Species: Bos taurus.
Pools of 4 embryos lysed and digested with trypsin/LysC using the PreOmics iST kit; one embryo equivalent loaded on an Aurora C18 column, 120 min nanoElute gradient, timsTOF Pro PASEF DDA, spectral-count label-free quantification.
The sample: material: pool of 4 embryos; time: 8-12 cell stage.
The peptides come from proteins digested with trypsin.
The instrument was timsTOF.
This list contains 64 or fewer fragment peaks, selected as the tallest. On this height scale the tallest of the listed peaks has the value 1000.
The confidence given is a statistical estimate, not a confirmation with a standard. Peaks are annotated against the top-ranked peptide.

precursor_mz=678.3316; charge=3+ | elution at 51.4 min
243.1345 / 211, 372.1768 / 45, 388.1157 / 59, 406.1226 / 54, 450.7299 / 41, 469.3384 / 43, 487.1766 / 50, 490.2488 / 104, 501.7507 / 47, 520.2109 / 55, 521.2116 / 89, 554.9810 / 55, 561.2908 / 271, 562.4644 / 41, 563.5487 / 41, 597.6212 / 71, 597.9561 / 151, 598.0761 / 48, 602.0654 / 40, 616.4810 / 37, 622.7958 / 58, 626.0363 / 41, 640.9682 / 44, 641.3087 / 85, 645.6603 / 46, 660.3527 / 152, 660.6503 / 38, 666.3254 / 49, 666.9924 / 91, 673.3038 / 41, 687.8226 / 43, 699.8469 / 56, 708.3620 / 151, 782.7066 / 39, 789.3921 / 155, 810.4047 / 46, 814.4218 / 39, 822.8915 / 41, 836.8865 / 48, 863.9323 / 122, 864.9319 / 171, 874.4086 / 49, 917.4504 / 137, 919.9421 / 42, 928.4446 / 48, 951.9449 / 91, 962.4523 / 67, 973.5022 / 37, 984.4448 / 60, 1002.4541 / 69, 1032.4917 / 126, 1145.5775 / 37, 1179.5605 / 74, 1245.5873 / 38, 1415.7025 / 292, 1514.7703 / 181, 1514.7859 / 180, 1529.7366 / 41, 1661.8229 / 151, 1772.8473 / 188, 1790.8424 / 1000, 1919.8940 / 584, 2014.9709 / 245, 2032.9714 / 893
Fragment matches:
* 490.2488 = y4
* 561.2908 = y5
* 660.3527 = y6
* 789.3921 = y7
* 917.4504 = y8
* 1032.4917 = y9
* 1145.5775 = y10
* 1415.7025 = y12
* 708.3620 = y12++
* 1514.7859 = y13
* 1661.8229 = y14
* 1790.8424 = y15
* 597.6212 = y15+++
* 1919.8940 = y16
* 243.1345 = b2
* 372.1768 = b3
* 622.7958 = b10++
* 836.8865 = b14++
* 699.8469 = y12-NH3++
* 822.8915 = y14-NH3++
* 1772.8473 = y15-H2O
* 951.9449 = y16-NH3++
* 2032.9714 = precursor
* 597.9561 = y15+++ 13C
ID: LEEM[Oxidation]VNRLDQEVAEVDK
Estimated confidence: 99%
PTMs: oxidation on M4
Theoretical neutral mass: 2031.9783 Da
Precursor error: -2.6 ppm
Share of listed intensity explained: 67%
Cleavages seen: 13 of 16
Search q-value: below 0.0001
Source protein: Tumor susceptibility 101 (TSG101, A0AAA9SNC1)
Residues: 271-287
Organism: Bos taurus
Measured neutral mass: 2031.973 Da